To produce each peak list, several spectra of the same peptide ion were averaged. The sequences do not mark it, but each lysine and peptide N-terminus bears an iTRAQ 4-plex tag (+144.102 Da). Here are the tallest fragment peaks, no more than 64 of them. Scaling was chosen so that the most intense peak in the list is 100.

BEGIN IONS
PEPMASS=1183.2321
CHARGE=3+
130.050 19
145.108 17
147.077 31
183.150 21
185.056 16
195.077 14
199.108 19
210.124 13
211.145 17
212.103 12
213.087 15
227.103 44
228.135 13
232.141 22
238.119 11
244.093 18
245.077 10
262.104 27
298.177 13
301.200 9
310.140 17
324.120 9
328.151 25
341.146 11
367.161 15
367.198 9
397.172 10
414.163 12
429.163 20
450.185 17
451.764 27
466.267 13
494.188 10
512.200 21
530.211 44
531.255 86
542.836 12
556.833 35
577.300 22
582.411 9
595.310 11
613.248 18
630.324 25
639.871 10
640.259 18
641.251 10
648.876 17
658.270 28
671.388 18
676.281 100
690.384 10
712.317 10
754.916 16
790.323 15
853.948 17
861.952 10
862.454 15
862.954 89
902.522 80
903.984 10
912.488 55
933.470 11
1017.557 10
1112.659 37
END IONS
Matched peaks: 147.077 y_1 +Q, 262.104 y_2 +D, 450.185 y_4 +TS, 676.281 y_6 +PE, 790.323 y_7 +N, 232.141 b_1 +S, 531.255 b_4 +PSD, 630.324 b_5 +V, 902.522 b_6 +K, 451.764 b_6^2+, 1112.659 b_8 +PL, 556.833 b_8^2+, 648.876 b_10^2+ +PS, 754.916 b_12^2+ +PD, 862.954 b_14^2+ +TD, 912.488 b_15^2+ +V, 1017.557 b_17^2+ +PL, 130.050 y_1-NH3, 244.093 y_2-H2O, 245.077 y_2-NH3, 658.270 y_6-H2O, 639.871 b_10-H2O^2+, 853.948 b_14-H2O^2+, 301.200 a_2, 183.150 PL-CO internal, 199.108 PE-CO internal, 211.145 PL internal, 212.103 NP internal, 213.087 PD internal, 227.103 PE internal, 298.177 LPS internal, 310.140 PET-H2O internal, 328.151 PET internal, 341.146 ENP internal, 397.172 PSPD internal, 429.163 PDTD internal, 530.211 PETSD internal, 582.411 VKPL internal, 613.248 PSPDTD internal, 671.388 PSDVK internal, 145.108 intact tag
First choice: SPSDVKPLPSPDTDVPLSS(ph)VEIENPETSDQ
Certainty: tentative, 50%
Next best: SPSDVKPLPSPDTDVPLS(ph)SVEIENPETSDQ, tentative, 45%
Positional isomers that this scan does not fully resolve.

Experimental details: Sample species: Plasmodium falciparum. Precursor fragmentation: HCD.